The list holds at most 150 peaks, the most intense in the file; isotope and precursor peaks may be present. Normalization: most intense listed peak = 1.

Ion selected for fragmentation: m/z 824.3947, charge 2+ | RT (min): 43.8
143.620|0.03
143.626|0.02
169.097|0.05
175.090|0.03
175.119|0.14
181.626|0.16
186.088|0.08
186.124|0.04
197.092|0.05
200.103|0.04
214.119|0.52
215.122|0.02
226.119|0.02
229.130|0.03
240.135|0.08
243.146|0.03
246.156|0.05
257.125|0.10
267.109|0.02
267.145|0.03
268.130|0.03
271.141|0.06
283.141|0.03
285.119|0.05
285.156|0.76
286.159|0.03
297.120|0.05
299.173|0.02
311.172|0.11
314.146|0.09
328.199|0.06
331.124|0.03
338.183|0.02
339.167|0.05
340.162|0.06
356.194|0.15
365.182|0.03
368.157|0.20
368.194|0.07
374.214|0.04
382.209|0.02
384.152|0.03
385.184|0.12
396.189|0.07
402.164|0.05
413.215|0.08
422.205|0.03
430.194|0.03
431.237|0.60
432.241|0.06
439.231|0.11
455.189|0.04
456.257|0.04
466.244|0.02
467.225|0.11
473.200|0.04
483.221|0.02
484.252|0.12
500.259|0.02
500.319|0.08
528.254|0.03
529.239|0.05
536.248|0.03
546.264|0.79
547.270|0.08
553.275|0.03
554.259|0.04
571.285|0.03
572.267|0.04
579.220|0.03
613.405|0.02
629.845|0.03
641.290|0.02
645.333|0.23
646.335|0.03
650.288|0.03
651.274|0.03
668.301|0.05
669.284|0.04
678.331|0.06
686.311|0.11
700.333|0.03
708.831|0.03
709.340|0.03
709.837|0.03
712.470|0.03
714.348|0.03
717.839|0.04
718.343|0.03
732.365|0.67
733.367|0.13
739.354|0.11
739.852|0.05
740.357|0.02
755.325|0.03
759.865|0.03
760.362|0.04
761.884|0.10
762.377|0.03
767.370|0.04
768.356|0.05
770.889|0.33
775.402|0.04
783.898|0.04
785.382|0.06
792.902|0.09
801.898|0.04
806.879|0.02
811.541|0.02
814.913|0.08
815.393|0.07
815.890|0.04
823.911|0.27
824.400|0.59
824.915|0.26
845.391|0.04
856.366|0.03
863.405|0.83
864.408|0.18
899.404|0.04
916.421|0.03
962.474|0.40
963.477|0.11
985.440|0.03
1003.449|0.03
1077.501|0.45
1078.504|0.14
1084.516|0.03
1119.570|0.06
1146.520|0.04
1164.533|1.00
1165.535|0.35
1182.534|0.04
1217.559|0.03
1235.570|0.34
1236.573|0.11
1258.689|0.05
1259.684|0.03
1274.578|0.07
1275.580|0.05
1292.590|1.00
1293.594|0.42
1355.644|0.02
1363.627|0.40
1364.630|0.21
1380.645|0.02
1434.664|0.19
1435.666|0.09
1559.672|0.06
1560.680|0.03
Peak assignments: none
Interpretation: unassigned
Observed mass: 1646.775 Da

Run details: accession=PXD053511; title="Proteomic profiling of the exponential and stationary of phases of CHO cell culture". The sample originates from Cricetulus griseus. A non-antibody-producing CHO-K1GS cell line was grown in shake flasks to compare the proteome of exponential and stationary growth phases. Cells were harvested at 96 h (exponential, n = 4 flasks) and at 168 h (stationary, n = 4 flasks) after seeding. Digestion protease: trypsin. Acquisition: HCD on Orbitrap Eclipse.